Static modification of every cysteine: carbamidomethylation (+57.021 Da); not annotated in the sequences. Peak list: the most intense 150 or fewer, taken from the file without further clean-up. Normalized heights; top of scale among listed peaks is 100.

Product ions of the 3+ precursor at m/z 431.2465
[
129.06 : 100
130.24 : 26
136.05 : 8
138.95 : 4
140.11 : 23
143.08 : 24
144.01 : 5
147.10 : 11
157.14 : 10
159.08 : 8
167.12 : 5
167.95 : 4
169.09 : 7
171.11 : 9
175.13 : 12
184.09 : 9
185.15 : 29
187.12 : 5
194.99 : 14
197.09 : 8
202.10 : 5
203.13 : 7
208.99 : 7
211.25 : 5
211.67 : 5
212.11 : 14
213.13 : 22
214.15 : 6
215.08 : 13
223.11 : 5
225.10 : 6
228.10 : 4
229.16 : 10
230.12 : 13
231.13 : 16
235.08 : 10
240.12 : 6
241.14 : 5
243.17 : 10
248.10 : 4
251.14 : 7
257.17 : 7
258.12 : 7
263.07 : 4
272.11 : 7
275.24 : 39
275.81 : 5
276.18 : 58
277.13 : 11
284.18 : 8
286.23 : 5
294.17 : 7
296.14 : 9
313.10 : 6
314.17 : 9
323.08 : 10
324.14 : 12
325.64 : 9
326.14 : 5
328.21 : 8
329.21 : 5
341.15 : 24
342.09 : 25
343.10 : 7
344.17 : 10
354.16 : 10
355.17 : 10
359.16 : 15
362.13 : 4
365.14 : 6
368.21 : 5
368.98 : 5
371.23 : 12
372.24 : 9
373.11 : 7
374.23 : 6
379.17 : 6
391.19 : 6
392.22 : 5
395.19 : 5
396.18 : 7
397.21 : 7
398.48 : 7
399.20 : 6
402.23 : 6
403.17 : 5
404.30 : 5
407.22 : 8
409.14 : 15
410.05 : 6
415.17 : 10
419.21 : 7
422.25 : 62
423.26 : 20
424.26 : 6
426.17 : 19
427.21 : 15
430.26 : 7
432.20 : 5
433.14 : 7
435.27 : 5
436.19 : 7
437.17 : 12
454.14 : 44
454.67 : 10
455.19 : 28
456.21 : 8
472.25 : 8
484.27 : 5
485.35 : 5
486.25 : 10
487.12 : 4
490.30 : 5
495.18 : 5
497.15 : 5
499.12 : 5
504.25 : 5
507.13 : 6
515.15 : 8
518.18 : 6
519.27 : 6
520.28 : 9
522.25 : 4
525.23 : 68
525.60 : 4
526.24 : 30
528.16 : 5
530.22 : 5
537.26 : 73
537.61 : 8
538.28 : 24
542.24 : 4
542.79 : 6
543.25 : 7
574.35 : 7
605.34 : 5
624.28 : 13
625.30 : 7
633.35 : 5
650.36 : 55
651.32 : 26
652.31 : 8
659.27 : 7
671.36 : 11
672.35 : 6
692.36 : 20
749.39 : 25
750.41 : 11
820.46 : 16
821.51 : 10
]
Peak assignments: y1-18 at 129.06; y1 at 147.10; a2 at 202.10; b2 at 230.12; y2 at 275.24; y5^2 at 325.64; b3-18 at 341.15; b3-17 at 342.09; b3 at 359.16; y3 at 422.25; y3 M+1 at 423.26; b4-18 at 454.14; b4 at 472.25; y4-17 at 520.28; b5-18 at 525.23; y4 at 537.26; b5 at 543.25; b6-18 at 624.28; y5 at 650.36; y5 M+1 at 651.32; y6 at 749.39; y6 M+1 at 750.41; y7 at 820.46; y7 M+1 at 821.51
Possible peptides:
* QTELAVIDFKK [0.99]
Calculated mass: 1290.7184 Da
Matched intensity: 38%
Protein: Lysozyme (Tery_4180, Q10X39)
Taxon: Trichodesmium erythraeum

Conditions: The biological material was derived from Trichodesmium erythraeum IMS101. Conditions of this sample: strain: IMS101. Digestion enzyme: trypsin. Mass spectrometer used: Orbitrap Fusion. Low-resolution MS/MS; allow 0.5 m/z on fragment masses.